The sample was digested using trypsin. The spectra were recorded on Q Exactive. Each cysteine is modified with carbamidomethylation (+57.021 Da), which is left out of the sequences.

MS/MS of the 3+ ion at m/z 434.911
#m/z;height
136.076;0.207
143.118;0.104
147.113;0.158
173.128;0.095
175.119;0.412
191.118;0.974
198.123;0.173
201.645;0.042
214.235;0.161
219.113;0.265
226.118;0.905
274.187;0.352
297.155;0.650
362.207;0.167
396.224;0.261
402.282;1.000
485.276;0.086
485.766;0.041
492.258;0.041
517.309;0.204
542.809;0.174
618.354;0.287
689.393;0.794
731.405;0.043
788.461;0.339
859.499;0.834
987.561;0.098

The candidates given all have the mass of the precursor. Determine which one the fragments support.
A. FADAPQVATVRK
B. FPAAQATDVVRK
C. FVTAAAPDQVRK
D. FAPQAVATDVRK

The peptide is FAPQAVATDVRK (D). A count of matched b and y ions gives 5 for A, 5 for B, 3 for C and 11 for D.

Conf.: very high
Fragment ions:
* 147.113 = y1
* 402.282 = y3
* 201.645 = y3^2
* 517.309 = y4
* 618.354 = y5
* 689.393 = y6
* 788.461 = y7
* 859.499 = y8
* 987.561 = y9
* 542.809 = y10^2
* 362.207 = y10^3
* 219.113 = b2
* 485.276 = y9-H2O^2
* 485.766 = y9-NH3^2
* 191.118 = a2
* 198.123 = internal PQ-CO
* 226.118 = internal PQ
* 297.155 = internal APQ
* 396.224 = internal PQAV